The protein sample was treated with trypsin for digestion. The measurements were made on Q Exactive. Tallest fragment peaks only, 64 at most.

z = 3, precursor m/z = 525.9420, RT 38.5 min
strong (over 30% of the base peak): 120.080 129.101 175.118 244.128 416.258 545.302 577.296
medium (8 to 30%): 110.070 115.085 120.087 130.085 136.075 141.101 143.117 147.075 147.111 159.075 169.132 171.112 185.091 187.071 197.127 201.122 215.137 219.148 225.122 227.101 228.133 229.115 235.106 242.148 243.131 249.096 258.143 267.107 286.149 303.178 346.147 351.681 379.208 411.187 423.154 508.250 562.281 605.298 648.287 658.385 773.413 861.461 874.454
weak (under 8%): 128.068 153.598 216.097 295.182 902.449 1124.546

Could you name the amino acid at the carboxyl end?
R, that is, arginine.

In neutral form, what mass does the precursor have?
A neutral mass of 1574.804 Da follows from (m/z − 1.00728) × 3.

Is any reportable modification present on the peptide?
No.

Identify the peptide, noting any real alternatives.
{"LQHEPPTDLELQR": "99%"}

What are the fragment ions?
immonium H 110.070; y1 175.118; b2-NH3 225.122; b2 242.148; y2-NH3 286.149; y2 303.178; b6++ 351.681; b3 379.208; PPTD internal 411.187; y3 416.258; b4 508.250; y4 545.302; b5 605.298; y5 658.385; y6 773.413; y7 874.454

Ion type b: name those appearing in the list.
b2, b3, b4, b5 and b6.

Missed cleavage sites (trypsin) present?
No.

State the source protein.
Putative Zn-dependent peptidase, M16 family (NITMOv2_4176, A0A0K2GHZ8), residues 358 to 370.

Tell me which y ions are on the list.
y1, y2, y3, y4, y5, y6 and y7.